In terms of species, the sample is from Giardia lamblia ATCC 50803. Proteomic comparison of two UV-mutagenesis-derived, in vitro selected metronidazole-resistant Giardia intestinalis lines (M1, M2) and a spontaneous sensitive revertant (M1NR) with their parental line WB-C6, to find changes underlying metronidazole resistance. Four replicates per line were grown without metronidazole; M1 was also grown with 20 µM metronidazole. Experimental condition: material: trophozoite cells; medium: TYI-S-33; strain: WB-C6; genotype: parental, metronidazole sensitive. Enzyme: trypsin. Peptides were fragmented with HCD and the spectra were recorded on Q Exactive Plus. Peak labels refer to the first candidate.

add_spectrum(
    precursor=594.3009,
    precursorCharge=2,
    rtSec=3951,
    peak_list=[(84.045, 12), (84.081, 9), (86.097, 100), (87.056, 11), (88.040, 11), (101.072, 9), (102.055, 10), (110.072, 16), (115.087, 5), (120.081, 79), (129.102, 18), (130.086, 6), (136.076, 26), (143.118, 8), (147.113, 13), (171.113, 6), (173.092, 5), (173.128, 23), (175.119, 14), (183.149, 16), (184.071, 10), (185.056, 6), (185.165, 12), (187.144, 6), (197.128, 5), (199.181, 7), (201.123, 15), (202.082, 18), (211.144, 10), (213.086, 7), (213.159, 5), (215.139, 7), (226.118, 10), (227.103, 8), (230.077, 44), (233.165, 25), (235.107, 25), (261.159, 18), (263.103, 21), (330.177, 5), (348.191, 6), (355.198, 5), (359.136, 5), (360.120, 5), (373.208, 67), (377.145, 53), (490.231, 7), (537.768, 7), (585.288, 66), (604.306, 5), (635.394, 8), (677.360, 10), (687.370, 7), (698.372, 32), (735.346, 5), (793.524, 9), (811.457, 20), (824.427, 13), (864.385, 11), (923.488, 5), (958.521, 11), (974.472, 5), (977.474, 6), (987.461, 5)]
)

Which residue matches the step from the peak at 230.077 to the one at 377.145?
The gap equals 147.068 and corresponds to phenylalanine (F), which has a residue mass of 147.068.

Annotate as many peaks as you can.
147.113  y1+
373.208  y3+
585.288  y5+
698.372  y6+
811.457  y7+
958.521  y8+
230.077  b2+
377.145  b3+
490.231  b4+
129.102  y1-H2O+
130.086  y1-NH3+
355.198  y3-H2O+
359.136  b3-H2O+
360.120  b3-NH3+
87.056  a1+
202.082  a2+
183.149  int. IP-CO
211.144  int. IP
213.086  int. PD
227.103  int. PE
233.165  int. FI-CO
235.107  int. DF-CO
261.159  int. FI
263.103  int. DF
84.045  imm E-H2O
84.081  imm K-NH3
86.097  imm L/I
88.040  imm D
102.055  imm E
120.081  imm F

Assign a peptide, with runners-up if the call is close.
NDFIIPDPEK
Assignment confidence: 0.99
Competing matches: none found

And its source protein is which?
Peroxiredoxin 1 (GL50803_0015383, A8BU80, Giardia intestinalis), residues 226 to 235.

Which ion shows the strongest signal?
m/z 86.097 is due to imm L/I, that is, the immonium ion of leucine or isoleucine.